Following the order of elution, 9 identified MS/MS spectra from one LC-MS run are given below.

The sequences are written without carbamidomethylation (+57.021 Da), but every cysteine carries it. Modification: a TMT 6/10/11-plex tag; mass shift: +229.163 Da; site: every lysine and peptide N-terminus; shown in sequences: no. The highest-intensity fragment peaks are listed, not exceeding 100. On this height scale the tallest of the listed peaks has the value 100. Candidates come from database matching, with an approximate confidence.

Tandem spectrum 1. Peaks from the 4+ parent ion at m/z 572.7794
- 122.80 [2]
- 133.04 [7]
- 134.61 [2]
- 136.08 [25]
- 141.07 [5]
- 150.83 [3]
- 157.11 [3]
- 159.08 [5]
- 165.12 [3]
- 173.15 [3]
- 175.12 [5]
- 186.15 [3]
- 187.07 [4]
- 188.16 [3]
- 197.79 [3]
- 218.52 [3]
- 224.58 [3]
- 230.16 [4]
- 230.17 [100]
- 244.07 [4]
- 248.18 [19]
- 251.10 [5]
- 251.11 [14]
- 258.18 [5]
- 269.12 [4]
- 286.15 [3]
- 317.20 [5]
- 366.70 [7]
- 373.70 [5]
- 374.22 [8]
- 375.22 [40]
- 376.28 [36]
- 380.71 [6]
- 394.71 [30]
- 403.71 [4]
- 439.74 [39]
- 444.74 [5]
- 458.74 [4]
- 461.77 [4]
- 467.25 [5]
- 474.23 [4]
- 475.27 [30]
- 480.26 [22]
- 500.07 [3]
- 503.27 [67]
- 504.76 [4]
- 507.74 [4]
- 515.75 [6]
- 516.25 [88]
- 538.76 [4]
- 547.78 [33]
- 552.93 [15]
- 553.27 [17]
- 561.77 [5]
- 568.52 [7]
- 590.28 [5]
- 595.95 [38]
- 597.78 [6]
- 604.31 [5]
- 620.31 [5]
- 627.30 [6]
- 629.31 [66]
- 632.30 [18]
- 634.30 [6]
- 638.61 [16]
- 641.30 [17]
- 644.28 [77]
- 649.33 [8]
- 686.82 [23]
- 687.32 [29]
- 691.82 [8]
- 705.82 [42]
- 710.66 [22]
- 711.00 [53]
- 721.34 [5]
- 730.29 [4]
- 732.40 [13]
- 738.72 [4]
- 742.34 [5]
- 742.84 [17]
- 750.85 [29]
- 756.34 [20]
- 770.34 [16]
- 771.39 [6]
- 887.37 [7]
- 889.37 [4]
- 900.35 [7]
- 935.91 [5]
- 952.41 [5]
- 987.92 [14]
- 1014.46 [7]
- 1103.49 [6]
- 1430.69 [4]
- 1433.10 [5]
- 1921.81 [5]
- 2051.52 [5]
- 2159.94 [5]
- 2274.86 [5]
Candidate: SGEERQDYSEECGRK (very strong)
Intensity explained: 63% | Measured neutral mass: 2287.088 Da | Residues whose order the peaks leave open: C12-R14
Fragment ions: 133.04 immonium C(cam), 136.08 immonium Y, 159.08 int. GE-CO, 187.07 int. GE, 230.17 intact tag, 251.10 int. YS, 258.18 y2-NH3++, 286.15 int. ER, 317.20 b1, 366.70 y4-NH3++, 374.22 b2, 375.22 y4++, 376.28 y1, 394.71 b5++, 439.74 y5++, 458.74 b6++, 475.27 a3, 503.27 b3, 507.74 b7-NH3++, 516.25 b7++, 547.78 y7++, 552.93 y11+++, 553.27 y11+++ isotope, 568.52 precursor-NH3++++, 595.95 y12+++, 597.78 b8++, 629.31 y8++, 641.30 b9++, 686.82 y9++, 687.32 y9++ isotope, 705.82 b10++, 732.40 y4-NH3, 742.34 y10-NH3++, 750.85 y10++, 770.34 b11++, 771.39 b5-NH3, 1014.46 b7-NH3

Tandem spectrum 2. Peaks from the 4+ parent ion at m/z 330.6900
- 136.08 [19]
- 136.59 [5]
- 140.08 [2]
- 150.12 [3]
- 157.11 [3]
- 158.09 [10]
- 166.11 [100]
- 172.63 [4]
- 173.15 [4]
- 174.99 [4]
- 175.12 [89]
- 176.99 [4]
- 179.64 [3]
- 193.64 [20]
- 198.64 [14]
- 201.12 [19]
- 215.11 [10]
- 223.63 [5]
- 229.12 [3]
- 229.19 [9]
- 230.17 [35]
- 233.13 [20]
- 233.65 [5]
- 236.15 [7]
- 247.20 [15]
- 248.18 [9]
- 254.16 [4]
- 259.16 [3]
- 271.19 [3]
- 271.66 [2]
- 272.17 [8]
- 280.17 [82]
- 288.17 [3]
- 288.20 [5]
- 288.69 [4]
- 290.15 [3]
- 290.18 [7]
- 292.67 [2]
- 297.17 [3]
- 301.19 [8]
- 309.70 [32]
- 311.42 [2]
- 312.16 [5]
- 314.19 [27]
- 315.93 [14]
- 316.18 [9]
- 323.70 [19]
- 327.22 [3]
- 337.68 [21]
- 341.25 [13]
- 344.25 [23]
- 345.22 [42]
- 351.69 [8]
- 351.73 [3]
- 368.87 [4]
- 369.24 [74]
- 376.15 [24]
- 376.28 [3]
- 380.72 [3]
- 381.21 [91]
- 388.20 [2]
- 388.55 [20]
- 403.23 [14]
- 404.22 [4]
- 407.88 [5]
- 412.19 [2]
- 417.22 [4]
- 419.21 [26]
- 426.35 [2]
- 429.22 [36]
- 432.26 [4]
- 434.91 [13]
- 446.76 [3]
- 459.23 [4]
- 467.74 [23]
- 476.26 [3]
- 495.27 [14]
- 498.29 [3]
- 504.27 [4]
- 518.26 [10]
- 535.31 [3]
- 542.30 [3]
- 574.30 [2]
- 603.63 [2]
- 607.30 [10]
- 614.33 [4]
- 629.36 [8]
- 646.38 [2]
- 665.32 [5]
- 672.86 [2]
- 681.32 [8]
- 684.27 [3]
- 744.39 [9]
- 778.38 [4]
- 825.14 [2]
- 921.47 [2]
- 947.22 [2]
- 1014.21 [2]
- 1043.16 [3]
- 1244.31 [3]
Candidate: RPYDLDRR (very strong)
Intensity explained: 57% | Measured neutral mass: 1318.731 Da | Residues whose order the peaks leave open: none
Fragment ions: 136.08 immonium Y, 157.11 y1-H2O, 158.09 y1-NH3, 166.11 y2++, 175.12 y1, 193.64 b1++, 201.12 int. DL-CO, 215.11 y3-NH3++, 223.63 y3++, 229.12 int. DL, 230.17 intact tag, 233.65 b2-NH3++, 271.66 y4-NH3++, 280.17 y4++, 312.16 y7+++, 314.19 y2-NH3, 323.70 b3++, 337.68 y5++, 376.15 int. PYD, 381.21 b4++, 419.21 y6++, 429.22 y3-NH3, 459.23 y7-NH3++, 467.74 y7++, 495.27 b6++, 542.30 y4-NH3, 629.36 b3-NH3, 646.38 b3, 744.39 b4-NH3

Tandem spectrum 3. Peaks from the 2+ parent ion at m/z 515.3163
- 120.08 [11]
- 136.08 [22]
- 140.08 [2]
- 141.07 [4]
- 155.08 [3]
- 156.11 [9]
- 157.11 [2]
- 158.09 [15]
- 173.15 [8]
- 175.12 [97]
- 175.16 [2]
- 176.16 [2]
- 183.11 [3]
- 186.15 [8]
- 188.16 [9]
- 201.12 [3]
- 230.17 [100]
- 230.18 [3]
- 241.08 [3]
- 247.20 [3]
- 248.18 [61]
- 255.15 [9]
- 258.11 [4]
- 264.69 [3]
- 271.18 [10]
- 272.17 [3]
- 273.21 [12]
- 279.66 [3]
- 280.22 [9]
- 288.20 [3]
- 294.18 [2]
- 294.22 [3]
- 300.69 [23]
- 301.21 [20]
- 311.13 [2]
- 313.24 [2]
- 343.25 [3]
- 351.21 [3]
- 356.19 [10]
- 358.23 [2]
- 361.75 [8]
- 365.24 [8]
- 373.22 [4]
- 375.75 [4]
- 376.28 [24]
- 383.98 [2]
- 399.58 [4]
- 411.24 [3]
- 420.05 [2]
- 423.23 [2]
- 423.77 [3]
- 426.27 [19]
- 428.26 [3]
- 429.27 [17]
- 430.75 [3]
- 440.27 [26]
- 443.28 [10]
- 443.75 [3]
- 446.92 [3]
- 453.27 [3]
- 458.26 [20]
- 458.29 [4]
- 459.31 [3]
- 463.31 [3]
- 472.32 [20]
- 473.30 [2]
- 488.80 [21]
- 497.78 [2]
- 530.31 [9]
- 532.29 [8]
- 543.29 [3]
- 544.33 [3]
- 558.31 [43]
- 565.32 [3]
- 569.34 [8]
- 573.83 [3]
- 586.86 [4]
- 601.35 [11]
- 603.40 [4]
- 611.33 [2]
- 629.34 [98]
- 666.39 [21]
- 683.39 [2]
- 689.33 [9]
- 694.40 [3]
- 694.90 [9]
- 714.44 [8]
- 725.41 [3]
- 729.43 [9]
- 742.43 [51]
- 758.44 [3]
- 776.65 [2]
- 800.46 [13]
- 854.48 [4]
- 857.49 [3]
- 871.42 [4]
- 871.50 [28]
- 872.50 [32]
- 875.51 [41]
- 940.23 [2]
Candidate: AQEALIR (strong)
Intensity explained: 45% | Measured neutral mass: 1028.618 Da | Residues whose order the peaks leave open: none
Fragment ions: 157.11 y1-H2O, 158.09 y1-NH3, 175.12 y1, 230.17 intact tag, 271.18 y2-NH3, 273.21 a1, 288.20 y2, 301.21 b1, 429.27 b2, 472.32 y4, 530.31 a3, 558.31 b3, 601.35 a4, 611.33 b4-H2O, 629.34 b4, 714.44 a5, 729.43 y6, 742.43 b5

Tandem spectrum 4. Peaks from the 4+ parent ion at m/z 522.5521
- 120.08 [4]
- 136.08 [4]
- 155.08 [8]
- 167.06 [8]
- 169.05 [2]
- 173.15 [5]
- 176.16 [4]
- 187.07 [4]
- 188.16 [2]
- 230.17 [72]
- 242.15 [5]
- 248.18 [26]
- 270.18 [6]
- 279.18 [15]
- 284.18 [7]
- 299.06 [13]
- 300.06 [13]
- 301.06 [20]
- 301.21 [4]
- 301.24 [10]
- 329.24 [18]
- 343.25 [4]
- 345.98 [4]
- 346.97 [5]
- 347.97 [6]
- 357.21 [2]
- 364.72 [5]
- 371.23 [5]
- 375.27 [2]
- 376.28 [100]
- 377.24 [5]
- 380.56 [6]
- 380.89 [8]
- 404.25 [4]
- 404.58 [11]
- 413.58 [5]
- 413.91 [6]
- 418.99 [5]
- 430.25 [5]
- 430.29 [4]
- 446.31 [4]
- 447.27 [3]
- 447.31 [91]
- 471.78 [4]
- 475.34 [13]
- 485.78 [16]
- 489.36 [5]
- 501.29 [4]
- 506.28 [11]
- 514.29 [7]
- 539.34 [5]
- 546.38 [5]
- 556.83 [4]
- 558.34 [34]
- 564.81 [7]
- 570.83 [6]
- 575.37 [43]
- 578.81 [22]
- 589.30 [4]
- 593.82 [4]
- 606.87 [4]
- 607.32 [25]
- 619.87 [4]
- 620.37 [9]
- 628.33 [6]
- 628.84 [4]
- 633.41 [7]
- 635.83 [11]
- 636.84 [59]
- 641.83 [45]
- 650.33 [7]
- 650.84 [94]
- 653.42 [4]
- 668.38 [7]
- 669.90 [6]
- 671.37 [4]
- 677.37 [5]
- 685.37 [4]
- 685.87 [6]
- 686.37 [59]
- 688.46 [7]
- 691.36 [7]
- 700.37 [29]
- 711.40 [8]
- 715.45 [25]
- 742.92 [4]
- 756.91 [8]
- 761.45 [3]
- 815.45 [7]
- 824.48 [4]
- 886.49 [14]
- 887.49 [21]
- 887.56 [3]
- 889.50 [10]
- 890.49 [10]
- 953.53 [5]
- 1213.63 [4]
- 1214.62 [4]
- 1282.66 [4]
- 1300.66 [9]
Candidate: AEAARIEGEGSVLQAK (very strong)
Intensity explained: 52% | Measured neutral mass: 2086.179 Da | Residues whose order the peaks leave open: A4-R5, I6-E7
Fragment ions: 187.07 int. EG, 230.17 intact tag, 242.15 int. LQ, 301.21 b1, 357.21 int. GSVL, 364.72 b5++, 376.28 y1, 430.25 b2, 430.29 y2-NH3, 447.31 y2, 485.78 b7++, 501.29 b3, 514.29 b8++, 558.34 y3-NH3, 575.37 y3, 578.81 b9++, 607.32 b10++, 641.83 b11-H2O++, 650.84 b11++, 688.46 y4, 691.36 b12-H2O++, 700.37 b12++, 711.40 b5-NH3, 756.91 b13++, 824.48 b6-NH3, 953.53 b7-NH3, 1213.63 b10, 1282.66 b11-H2O, 1300.66 b11

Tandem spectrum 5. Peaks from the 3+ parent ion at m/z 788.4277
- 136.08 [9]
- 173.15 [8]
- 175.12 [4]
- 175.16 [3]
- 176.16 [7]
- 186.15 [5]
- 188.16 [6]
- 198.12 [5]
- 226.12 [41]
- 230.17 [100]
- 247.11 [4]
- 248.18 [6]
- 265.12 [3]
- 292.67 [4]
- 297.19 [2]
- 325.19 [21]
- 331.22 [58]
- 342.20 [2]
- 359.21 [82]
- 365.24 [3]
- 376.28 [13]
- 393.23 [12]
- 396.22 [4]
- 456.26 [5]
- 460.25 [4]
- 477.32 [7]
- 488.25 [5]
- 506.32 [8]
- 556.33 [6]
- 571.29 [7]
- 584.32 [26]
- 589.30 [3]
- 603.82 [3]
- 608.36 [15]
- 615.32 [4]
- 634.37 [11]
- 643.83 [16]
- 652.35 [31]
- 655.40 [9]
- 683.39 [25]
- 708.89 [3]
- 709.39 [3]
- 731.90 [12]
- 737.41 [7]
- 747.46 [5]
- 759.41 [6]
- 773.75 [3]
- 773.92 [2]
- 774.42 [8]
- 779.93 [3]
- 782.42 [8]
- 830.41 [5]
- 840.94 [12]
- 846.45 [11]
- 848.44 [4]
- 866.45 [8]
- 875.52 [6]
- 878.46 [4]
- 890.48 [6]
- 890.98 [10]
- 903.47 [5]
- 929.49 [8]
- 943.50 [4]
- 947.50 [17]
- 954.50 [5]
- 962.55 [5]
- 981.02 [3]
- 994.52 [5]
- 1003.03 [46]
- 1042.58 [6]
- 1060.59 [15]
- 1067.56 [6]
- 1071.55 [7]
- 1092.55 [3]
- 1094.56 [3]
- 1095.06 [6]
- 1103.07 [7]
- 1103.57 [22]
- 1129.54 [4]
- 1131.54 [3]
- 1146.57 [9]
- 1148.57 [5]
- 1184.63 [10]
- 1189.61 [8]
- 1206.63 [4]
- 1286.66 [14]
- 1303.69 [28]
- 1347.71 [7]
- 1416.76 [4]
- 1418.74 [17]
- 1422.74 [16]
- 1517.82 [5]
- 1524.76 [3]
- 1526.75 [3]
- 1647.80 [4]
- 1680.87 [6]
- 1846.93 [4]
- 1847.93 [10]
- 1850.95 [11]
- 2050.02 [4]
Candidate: EPQVYTLPPSREEMTK (very strong)
Intensity explained: 69% | Measured neutral mass: 2362.261 Da | Residues whose order the peaks leave open: P9-R11
Fragment ions: 136.08 immonium Y, 198.12 int. PQ-CO, 226.12 int. PQ, 230.17 intact tag, 247.11 int. YT-H2O, 265.12 int. YT, 325.19 int. PQV, 331.22 a1, 359.21 b1, 376.28 y1, 456.26 b2, 477.32 y2, 488.25 int. PQVY, 556.33 a3, 584.32 b3, 589.30 int. PQVYT, 603.82 y8++, 608.36 y3, 643.83 y9-NH3++, 652.35 y9++, 655.40 a4, 683.39 b4, 708.89 y10++, 709.39 y10++ isotope, 737.41 y4, 759.41 y11++, 782.42 precursor-H2O+++, 840.94 y12++, 846.45 b5, 848.44 y5-H2O, 866.45 y5, 878.46 b13++, 890.48 y13++, 890.98 y13++ isotope, 929.49 b6-H2O, 947.50 b6, 954.50 y14++, 1003.03 y15++, 1042.58 b7-H2O, 1060.59 b7, 1092.55 y7-NH3, 1189.61 y8-NH3, 1206.63 y8, 1286.66 y9-NH3, 1303.69 y9, 1416.76 y10, 1517.82 y11, 1680.87 y12

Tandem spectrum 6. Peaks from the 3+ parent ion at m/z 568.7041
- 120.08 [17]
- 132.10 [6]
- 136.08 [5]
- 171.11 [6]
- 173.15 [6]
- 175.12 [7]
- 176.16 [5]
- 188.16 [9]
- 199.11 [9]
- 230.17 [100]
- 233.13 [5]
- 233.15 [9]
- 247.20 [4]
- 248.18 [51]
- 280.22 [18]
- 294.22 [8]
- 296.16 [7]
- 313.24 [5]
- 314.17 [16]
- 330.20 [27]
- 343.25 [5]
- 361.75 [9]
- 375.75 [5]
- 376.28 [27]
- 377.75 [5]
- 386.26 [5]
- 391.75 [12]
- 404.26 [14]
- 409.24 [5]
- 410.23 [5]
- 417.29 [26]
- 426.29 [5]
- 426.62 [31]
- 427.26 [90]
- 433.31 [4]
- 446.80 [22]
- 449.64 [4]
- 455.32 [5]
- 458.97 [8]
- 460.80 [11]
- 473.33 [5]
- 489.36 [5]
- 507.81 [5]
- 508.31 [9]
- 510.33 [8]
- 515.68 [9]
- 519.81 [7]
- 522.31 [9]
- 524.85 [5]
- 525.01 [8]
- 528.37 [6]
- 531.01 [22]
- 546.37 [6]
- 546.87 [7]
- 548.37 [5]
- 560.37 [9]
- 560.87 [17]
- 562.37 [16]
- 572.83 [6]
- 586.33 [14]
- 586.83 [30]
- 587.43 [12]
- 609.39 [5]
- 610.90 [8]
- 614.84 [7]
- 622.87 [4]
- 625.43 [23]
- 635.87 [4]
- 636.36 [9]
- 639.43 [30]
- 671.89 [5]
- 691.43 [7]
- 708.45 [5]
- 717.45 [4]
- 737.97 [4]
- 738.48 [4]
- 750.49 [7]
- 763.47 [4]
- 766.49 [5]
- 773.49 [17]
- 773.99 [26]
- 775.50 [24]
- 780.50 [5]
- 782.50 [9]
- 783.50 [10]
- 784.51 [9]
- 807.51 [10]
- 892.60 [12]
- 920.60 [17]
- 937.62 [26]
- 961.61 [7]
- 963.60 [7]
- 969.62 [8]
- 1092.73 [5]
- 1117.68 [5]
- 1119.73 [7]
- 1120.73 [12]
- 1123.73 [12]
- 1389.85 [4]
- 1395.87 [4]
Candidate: KYGLKPPTL (very strong)
Intensity explained: 33% | Measured neutral mass: 1703.090 Da | Residues whose order the peaks leave open: none
Fragment ions: 132.10 y1, 136.08 immonium Y, 230.17 intact tag, 233.15 y2, 294.22 b1++, 296.16 int. PPT, 330.20 y3, 375.75 b2++, 404.26 b3++, 409.24 y4-H2O, 427.26 y4, 460.80 b4++, 528.37 int. GLK, 587.43 b1, 639.43 b5++, 691.43 int. YGLK, 750.49 b2, 784.51 y5, 807.51 b3, 892.60 a4, 920.60 b4, 1117.68 y8

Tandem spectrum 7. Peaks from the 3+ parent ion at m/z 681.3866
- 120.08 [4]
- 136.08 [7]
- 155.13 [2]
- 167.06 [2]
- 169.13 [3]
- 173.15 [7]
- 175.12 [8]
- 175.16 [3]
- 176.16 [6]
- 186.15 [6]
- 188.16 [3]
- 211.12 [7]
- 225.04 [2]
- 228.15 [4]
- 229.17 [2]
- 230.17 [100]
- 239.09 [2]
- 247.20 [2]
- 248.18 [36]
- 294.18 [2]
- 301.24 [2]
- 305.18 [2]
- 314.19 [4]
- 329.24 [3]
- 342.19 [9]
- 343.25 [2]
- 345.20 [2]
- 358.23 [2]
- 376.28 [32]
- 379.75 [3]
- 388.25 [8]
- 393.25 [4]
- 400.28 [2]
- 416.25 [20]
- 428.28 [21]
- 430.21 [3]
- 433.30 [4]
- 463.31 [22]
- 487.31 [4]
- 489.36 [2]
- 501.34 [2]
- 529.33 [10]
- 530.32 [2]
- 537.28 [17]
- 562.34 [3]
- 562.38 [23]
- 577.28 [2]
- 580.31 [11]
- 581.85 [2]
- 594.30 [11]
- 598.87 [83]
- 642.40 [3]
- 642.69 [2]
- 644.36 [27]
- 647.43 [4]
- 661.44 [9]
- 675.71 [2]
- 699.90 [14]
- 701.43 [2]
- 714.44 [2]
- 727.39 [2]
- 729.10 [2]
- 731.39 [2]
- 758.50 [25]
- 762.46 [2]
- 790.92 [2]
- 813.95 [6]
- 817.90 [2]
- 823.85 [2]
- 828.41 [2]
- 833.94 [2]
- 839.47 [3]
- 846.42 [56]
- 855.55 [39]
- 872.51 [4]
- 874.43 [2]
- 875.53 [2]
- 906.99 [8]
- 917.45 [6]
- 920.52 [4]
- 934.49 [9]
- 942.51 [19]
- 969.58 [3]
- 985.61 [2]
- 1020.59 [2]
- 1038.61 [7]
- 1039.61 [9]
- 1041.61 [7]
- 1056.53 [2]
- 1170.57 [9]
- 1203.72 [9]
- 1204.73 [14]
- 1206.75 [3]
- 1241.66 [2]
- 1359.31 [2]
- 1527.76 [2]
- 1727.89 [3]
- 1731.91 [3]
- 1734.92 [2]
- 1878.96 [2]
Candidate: WLDSDARNPPVVSK (very strong)
Intensity explained: 66% | Measured neutral mass: 2041.138 Da | Residues whose order the peaks leave open: none
Fragment ions: 228.15 int. AR, 230.17 intact tag, 294.18 int. PPV, 342.19 int. ARN, 376.28 y1, 379.75 y5++, 388.25 a1, 393.25 int. PPVV, 416.25 b1, 428.28 y6++, 430.21 int. SDAR, 463.31 y2, 501.34 a2, 529.33 b2, 537.28 b7++, 562.38 y3, 594.30 b8++, 598.87 y9++, 644.36 b3, 661.44 y4, 675.71 precursor-NH3+++, 699.90 y11++, 731.39 b4, 758.50 y5, 813.95 y13++, 828.41 b5-H2O, 833.94 b13++, 846.42 b5, 855.55 y6, 917.45 b6, 969.58 y7, 1056.53 b7-NH3, 1170.57 b8-NH3

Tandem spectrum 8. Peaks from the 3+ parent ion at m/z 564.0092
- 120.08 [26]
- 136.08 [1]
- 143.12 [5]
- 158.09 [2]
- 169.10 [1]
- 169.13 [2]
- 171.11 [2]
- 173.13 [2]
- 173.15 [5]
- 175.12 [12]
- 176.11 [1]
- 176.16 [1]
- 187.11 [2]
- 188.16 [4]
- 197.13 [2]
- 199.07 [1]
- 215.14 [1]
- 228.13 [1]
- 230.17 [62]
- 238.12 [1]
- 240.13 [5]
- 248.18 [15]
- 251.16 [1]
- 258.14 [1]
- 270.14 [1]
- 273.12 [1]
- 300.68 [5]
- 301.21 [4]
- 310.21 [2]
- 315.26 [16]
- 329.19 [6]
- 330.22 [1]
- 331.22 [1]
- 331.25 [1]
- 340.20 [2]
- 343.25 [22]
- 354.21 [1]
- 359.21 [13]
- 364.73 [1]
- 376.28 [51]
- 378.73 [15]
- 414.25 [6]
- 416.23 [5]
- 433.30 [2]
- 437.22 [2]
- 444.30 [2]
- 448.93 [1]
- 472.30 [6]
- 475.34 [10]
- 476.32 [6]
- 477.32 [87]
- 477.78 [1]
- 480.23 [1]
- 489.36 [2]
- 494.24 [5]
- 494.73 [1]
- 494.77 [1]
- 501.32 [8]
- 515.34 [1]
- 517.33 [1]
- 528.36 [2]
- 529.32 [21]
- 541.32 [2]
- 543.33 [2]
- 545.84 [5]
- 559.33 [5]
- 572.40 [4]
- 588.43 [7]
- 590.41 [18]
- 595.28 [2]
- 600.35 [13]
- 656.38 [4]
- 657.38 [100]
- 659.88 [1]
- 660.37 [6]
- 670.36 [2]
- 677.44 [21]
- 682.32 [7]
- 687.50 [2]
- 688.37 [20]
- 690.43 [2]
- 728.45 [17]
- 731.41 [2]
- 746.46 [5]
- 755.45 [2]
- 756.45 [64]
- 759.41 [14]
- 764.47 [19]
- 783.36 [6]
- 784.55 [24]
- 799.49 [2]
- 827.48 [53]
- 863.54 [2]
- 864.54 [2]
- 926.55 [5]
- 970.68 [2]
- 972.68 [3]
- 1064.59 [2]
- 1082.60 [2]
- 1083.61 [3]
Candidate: EGIAGVAVSSITK (very strong)
Intensity explained: 66% | Measured neutral mass: 1689.006 Da | Residues whose order the peaks leave open: none
Fragment ions: 143.12 int. GI-CO, 169.10 int. VS-H2O, 171.11 int. GI, 187.11 int. VS, 197.13 int. IT-H2O, 215.14 int. IT, 228.13 int. AGV, 230.17 intact tag, 240.13 int. AVS-H2O, 258.14 int. AVS, 330.22 y4-H2O++, 331.22 a1, 359.21 b1, 376.28 y1, 416.23 b2, 477.32 y2, 501.32 a3, 517.33 y8++, 529.32 b3, 545.84 y9++, 572.40 y3-H2O, 590.41 y3, 600.35 b4, 657.38 b5, 677.44 y4, 728.45 a6, 746.46 y5-H2O, 756.45 b6, 764.47 y5, 799.49 a7, 827.48 b7, 863.54 y6, 864.54 y6 isotope, 926.55 b8, 1082.60 b10-H2O, 1083.61 b10-H2O isotope

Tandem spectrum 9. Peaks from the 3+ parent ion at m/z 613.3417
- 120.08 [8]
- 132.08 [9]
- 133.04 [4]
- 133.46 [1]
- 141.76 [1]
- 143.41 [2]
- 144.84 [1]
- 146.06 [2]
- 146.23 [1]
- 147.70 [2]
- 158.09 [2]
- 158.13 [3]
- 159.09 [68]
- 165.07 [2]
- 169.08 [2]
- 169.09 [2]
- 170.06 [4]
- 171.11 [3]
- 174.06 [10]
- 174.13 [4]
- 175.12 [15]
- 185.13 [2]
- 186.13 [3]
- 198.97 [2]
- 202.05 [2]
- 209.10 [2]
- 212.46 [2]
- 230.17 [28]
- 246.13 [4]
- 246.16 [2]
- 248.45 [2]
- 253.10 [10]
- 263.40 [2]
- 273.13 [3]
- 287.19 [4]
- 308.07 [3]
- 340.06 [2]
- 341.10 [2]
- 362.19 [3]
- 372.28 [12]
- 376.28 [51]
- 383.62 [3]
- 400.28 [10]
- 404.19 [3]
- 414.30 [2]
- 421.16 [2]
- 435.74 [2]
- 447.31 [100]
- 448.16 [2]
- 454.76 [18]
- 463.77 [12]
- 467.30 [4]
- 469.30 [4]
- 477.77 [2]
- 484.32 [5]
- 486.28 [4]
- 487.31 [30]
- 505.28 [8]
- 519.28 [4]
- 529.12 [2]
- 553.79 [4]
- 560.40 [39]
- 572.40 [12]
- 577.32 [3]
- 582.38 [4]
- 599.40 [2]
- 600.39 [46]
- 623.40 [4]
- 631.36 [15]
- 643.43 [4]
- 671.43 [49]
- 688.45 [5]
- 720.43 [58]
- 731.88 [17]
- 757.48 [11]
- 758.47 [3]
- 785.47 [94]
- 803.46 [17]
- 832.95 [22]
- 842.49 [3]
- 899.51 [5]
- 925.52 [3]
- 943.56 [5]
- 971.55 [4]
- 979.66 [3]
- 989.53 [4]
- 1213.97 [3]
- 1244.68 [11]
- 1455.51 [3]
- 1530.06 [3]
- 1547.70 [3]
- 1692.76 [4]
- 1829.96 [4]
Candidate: GISLANWM[Oxidation]CLAK (very strong)
Intensity explained: 68% | Measured neutral mass: 1837.003 Da | Residues whose order the peaks leave open: none
Fragment ions: 133.04 immonium C(cam), 159.09 immonium W, 185.13 int. LA, 230.17 intact tag, 287.19 b1, 308.07 int. M[Oxidation]C, 372.28 a2, 376.28 y1, 400.28 b2, 421.16 int. M[Oxidation]CL, 447.31 y2, 448.16 int. NWM[Oxidation], 469.30 b3-H2O, 487.31 b3, 560.40 y3, 572.40 a4, 582.38 b4-H2O, 600.39 b4, 643.43 a5, 671.43 b5, 720.43 y4, 757.48 a6, 785.47 b6, 803.46 y5-CH4SO, 943.56 a7, 971.55 b7

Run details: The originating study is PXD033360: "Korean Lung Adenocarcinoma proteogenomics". The sample derives from Homo sapiens. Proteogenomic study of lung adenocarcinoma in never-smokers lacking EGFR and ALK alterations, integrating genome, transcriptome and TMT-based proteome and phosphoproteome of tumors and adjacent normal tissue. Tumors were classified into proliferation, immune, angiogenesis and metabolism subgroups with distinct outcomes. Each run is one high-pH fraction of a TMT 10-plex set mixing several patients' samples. Sample conditions: material: lung tissue; clinical group: never-smoker lung adenocarcinoma without EGFR or ALK alteration; extract: tryptic peptides, high-pH reversed-phase fraction, global proteome; fraction: 7. Enzyme: trypsin. Mass spectrometer Q Exactive, fragmentation HCD.